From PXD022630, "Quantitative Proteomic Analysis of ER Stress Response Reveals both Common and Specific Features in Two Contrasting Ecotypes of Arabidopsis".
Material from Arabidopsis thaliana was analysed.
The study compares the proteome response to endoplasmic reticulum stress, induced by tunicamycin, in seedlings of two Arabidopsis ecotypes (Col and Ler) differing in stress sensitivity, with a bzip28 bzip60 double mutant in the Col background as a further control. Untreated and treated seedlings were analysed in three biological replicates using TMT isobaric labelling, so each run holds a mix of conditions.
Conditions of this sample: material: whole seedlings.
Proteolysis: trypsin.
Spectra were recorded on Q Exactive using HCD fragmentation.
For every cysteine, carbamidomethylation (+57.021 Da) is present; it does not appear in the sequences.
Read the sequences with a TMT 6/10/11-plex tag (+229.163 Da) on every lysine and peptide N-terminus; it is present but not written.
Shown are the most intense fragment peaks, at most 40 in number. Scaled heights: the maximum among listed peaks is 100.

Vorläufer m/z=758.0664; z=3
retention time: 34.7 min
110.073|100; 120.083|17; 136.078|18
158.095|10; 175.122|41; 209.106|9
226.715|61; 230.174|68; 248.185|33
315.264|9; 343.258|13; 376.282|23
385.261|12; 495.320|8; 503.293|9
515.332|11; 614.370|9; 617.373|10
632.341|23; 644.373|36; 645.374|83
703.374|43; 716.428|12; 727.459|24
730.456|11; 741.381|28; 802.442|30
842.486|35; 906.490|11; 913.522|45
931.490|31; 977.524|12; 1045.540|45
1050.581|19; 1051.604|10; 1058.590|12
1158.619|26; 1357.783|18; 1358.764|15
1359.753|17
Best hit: ICEAVENLHADLLVM[+15.9949]GSR
Confidence: 99%
Formula: C93[13C]4H163N26[15N]O31S2; Calculated mass: 2271.1554 Da; Precursor mass error: +9.6 ppm; Bond coverage: 12 of 17; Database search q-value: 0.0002; Neutral mass: 2271.177 Da; Order not fixed by the main ion series: L12-S17
Peak annotations: 110.07 H immonium | 158.10 y1-NH3 | 175.12 y1 | 209.11 internal-HA | 230.17 whole tag | 315.26 a1 | 343.26 b1 | 503.29 b2 | 614.37 y6-CH4SO | 632.34 b3 | 703.37 b4 | 727.46 y7-CH4SO | 741.38 b11++ | 802.44 b5 | 842.49 y8-CH4SO | 906.49 y8 | 913.52 y9-CH4SO | 931.49 b6 | 977.52 y9 | 1045.54 b7 | 1050.58 y10-CH4SO | 1158.62 b8